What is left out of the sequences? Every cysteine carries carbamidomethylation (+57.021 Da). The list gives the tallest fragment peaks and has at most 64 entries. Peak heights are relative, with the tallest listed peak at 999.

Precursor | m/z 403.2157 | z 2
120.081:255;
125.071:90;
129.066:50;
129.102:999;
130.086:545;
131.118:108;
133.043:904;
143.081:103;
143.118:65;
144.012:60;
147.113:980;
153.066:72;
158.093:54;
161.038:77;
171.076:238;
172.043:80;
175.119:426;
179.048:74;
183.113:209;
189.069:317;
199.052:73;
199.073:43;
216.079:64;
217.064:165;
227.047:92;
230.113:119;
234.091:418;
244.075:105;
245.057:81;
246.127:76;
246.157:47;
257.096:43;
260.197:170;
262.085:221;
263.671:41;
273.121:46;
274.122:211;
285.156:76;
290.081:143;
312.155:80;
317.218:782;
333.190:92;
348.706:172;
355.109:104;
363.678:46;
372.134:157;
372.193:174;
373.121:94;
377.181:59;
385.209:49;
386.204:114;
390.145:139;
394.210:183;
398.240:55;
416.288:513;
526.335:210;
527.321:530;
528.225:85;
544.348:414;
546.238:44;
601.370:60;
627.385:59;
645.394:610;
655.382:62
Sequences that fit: {"CTQVGLK": "99%"}
Error: +0.6 ppm
Stretches of unproven order: none
Marked peaks: {"y1-H2O": 129.10, "y1": 147.11, "a1": 133.04, "y3": 317.22, "y6": 645.39, "y1-NH3": 130.09, "y5-NH3": 527.32, "y4": 416.29, "a2": 234.09, "y5": 544.35, "b2": 262.09, "precursor-H2O++": 394.21, "y2": 260.20, "b3-H2O": 372.13, "b3": 390.15, "int TQ": 230.11, "int TQVG": 386.20, "b2-H2O": 244.08, "b3-NH3": 373.12, "b5-H2O": 528.23, "int QVG": 285.16, "y6-H2O": 627.39, "int QVGL": 398.24, "b5": 546.24}

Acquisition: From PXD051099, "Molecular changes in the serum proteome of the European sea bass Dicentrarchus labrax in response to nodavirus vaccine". Sample species: Dicentrarchus labrax. Sample details: material: blood serum. Digestion: trypsin. The measurements were made on Orbitrap Exploris 480.